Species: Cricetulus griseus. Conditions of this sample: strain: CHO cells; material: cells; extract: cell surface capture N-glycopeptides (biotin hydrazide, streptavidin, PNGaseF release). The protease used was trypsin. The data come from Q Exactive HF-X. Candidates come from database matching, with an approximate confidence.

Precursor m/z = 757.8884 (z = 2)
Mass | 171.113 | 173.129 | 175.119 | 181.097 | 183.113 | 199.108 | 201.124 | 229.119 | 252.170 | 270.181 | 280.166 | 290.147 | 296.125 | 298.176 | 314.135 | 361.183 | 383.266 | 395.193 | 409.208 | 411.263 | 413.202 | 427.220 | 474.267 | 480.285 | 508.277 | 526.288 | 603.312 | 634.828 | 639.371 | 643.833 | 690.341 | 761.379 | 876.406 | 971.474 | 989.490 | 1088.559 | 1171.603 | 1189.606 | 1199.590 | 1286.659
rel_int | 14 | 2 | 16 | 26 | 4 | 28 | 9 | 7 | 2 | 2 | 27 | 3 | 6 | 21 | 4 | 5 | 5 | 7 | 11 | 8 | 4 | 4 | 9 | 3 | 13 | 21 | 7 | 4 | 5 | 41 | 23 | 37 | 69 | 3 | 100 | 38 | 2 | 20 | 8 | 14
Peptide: LDPTVLDASELAN(+0.98)R
Certainty: firm
Modifications: deamidation on N13
Calculated mass: 1513.7624 Da
Error: -0.1 ppm
Explained intensity: 90%
Backbone bonds with an ion: 12 of 13
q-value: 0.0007
Residues the ladder does not order: L1-D2
Peaks accounted for: y(1) at 175.119; y(2) at 290.147; y(3) at 361.183; y(4) at 474.267; y(5) at 603.312; y(6) at 690.341; y(7) at 761.379; y(8) at 876.406; y(9) at 989.490; y(10) at 1088.559; y(11) at 1189.606; y(12) at 1286.659; y(12)^2 at 643.833; b(2) at 229.119; b(4) at 427.220; b(5) at 526.288; b(6) at 639.371; y(9)-H2O at 971.474; y(11)-H2O at 1171.603; y(12)-H2O^2 at 634.828; b(4)-H2O at 409.208; b(5)-H2O at 508.277; a(2) at 201.124; a(3) at 298.176; internal PT-CO at 171.113; internal PT-H2O at 181.097; internal PT at 199.108; internal DPT-H2O at 296.125; internal DPT at 314.135; internal PTVL at 411.263; internal DPTV at 413.202